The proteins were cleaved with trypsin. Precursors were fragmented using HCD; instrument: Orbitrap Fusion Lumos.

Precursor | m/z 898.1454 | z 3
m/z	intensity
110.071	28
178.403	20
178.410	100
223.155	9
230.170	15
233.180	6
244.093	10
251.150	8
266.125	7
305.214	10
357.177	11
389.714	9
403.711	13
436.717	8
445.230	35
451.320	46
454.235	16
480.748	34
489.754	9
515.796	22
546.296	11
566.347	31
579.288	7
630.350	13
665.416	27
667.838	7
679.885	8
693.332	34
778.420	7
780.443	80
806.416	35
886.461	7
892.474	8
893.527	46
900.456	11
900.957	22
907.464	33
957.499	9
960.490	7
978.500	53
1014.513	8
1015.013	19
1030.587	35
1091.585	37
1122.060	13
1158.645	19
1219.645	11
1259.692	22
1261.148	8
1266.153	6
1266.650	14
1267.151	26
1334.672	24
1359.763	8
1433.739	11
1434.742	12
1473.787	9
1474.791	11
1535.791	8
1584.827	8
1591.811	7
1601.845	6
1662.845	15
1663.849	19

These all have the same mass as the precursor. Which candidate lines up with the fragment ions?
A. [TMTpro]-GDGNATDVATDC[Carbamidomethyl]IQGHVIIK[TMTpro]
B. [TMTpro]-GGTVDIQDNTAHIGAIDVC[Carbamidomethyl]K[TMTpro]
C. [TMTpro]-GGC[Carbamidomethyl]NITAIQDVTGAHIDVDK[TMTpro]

Best fit: C
b and y ions matched: 1 for A, 1 for B and 26 for C.

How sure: 99%
Peaks accounted for: y1 (451.320) | y2 (566.347) | y3 (665.416) | y4 (780.443) | y5 (893.527) | y6 (1030.587) | y6(2+) (515.796) | y8 (1158.645) | y9 (1259.692) | y9(2+) (630.350) | y10(2+) (679.885) | y11 (1473.787) | y12 (1601.845) | b3 (579.288) | b4 (693.332) | b5 (806.416) | b6 (907.464) | b7 (978.500) | b8 (1091.585) | b9 (1219.645) | b10 (1334.672) | b11 (1433.739) | b13 (1591.811) | b14 (1662.845) | b15(2+) (900.456) | b17(2+) (1014.513) | y12-17 (1584.827) | b7-18 (960.490) | a5 (778.420) | parent-17(3+) (892.474) | int HI-28 (223.155) | int QD (244.093) | int HI (251.150) | int GAH (266.125) | int IQD (357.177) | imm H (110.071) | intact tag (305.214) | b15(2+) iso1 (900.957) | b17(2+) iso1 (1015.013) | b11 iso1 (1434.742) | y11 iso1 (1474.791) | b14 iso1 (1663.849)